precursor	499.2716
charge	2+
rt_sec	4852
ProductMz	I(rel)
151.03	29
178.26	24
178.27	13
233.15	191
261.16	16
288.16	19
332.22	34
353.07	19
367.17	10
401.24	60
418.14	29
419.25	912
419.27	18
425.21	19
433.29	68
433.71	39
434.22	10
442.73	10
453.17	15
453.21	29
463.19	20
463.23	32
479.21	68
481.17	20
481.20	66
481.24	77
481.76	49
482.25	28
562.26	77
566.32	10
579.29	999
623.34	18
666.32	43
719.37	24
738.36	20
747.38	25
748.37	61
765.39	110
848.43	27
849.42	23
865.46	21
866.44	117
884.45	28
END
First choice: IFNGFSVTL 0.99
Modified residues: none; Formula: C48H72N10O13; Calculated mass: 996.5280 Da; Precursor error: +0.6 ppm; Matched intensity: 79%; Backbone bonds with an ion: 8 of 8; Observed mass: 996.529 Da; Order not fixed by the main ion series: none
Fragment annotation: 233.15 (y2+) | 261.16 (b2+) | 288.16 (internal-SVT) | 332.22 (y3+) | 401.24 (y4-H2O+) | 419.25 (y4+) | 562.26 (b5-NH3+) | 566.32 (y5+) | 579.29 (b5+) | 623.34 (y6+) | 666.32 (b6+) | 719.37 (y7-H2O+) | 747.38 (b7-H2O+) | 748.37 (b7-NH3+) | 765.39 (b7+) | 848.43 (b8-H2O+) | 849.42 (b8-NH3+) | 866.44 (b8+) | 884.45 (y8+)

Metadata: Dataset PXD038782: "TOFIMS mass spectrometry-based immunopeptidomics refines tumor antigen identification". The origin of the sample is Homo sapiens. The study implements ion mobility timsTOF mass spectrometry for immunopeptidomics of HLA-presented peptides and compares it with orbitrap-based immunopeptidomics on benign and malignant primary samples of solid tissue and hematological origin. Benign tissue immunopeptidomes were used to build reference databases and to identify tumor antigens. Experimental condition: extract: HLA ligand immunoaffinity purification; method: Orbitrap Fusion Lumos DDA. The peptides were measured without protease digestion. Fragmentation was done with CID.